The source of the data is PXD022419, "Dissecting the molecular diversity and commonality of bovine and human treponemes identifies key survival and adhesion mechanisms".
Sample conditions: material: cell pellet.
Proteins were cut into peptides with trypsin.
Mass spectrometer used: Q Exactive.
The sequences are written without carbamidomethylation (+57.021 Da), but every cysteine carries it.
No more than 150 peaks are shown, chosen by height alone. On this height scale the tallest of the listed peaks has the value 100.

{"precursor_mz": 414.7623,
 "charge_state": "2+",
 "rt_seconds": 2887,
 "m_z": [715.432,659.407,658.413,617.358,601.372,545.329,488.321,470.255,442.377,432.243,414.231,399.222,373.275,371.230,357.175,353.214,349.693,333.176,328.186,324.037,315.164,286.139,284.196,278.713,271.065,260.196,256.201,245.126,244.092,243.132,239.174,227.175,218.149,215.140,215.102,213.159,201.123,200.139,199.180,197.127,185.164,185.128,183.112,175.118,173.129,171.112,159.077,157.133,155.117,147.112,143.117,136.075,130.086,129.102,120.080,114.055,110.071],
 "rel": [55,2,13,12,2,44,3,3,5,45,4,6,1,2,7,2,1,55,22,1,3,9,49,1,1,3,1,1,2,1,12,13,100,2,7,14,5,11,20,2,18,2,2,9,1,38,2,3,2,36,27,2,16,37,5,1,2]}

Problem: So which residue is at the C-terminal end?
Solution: Lysine [K].

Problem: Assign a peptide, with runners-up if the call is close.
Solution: LGLLVDAK
Chance of being right: 0.99

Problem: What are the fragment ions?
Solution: 147.112 (y1); 218.149 (y2); 333.176 (y3); 432.243 (y4); 545.329 (y5); 658.413 (y6); 715.432 (y7); 171.112 (b2); 284.196 (b3); 129.102 (y1-H2O); 130.086 (y1-NH3); 200.139 (y2-H2O); 201.123 (y2-NH3); 315.164 (y3-H2O); 414.231 (y4-H2O); 143.117 (a2); 256.201 (a3); 185.164 (int. LV-CO); 199.180 (int. LL-CO); 213.159 (int. LV); 215.102 (int. VD); 227.175 (int. LL); 286.139 (int. VDA); 328.186 (int. LVD); 399.222 (int. LVDA)

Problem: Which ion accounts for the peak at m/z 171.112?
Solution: m/z 171.112 corresponds to b2, i.e. the first 2 residues (LG), charge 1+.

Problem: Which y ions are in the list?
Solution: y1, y2, y3, y4, y5, y6 and y7.